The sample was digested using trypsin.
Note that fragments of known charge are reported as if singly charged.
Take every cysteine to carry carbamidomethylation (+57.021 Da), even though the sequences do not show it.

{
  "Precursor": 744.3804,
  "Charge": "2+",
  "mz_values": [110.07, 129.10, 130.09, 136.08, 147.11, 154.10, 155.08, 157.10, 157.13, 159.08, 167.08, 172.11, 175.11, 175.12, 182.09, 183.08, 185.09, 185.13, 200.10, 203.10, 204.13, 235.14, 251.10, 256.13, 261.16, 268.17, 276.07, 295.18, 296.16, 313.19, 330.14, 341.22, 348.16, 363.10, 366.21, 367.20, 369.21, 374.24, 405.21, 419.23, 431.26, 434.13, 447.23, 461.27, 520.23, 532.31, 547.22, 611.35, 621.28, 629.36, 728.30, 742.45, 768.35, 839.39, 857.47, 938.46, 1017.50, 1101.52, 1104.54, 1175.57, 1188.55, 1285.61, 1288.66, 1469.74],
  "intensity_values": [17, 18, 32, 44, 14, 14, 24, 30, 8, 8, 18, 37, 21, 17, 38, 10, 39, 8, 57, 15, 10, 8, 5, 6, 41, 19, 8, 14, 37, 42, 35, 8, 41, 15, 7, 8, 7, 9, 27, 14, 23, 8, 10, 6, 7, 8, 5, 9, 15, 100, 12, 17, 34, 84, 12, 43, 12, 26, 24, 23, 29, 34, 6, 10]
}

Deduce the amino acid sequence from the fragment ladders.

The 2+ precursor ion, m/z 744.3804, has neutral mass 1486.746 Da.

With water plus a proton (19.018) as the starting point, the y ladder from the C-terminus reads:
y1 147.11: +128.09 = K
y2 204.13: +57.02 = G
y3 261.16: +57.03 = G
y4 374.24: +113.08 = L/I
y5 431.26: +57.02 = G
y6 532.31: +101.05 = T
y7 629.36: +97.05 = P
y8 742.45: +113.09 = L/I
y9 857.47: +115.02 = D
y10 1017.50: +160.03 = C(+57.02)
y11 1104.54: +87.04 = S
y12 1175.57: +71.03 = A
y13 1288.66: +113.09 = L/I
From: last y ion; to: whole peptide (MH+); difference: 199.09 = a gap (could be A + Q, in either order)

b-ion series, N-terminus onward, starting at 1.007 (a proton):
b2 200.10: +199.09 = a gap (could be A + Q, in either order)
b3 313.19: +113.09 = L/I

What the steps support is (199.09 Da)LASCDLPTGLGGK; they leave the rest open. I and L are not distinguished.

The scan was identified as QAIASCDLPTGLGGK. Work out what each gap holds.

QA accounts for the 199.09 gap (calc. 199.096).
The whole peptide comes to 1486.745 Da, against 1486.746 measured.

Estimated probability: 99%
Annotation: y1 147.11 | y2 204.13 | y3 261.16 | y4 374.24 | y5 431.26 | y6 532.31 | y7 629.36 | y8 742.45 | y9 857.47 | y10 1017.50 | y11 1104.54 | y12 1175.57 | y13 1288.66 | b2 200.10 | b3 313.19 | y1-H2O 129.10 | y1-NH3 130.09 | y7-H2O 611.35 | b2-H2O 182.09 | b2-NH3 183.08 | b3-H2O 295.18 | b3-NH3 296.16 | b4-H2O 366.21 | b4-NH3 367.20 | b7-H2O 728.30 | a2 172.11 | AI-CO internal 157.13 | AS internal 159.08 | AI internal 185.13 | PTG internal 256.13 | CD internal 276.07 | SCD internal 363.10 | LPTG internal 369.21 | ASCD internal 434.13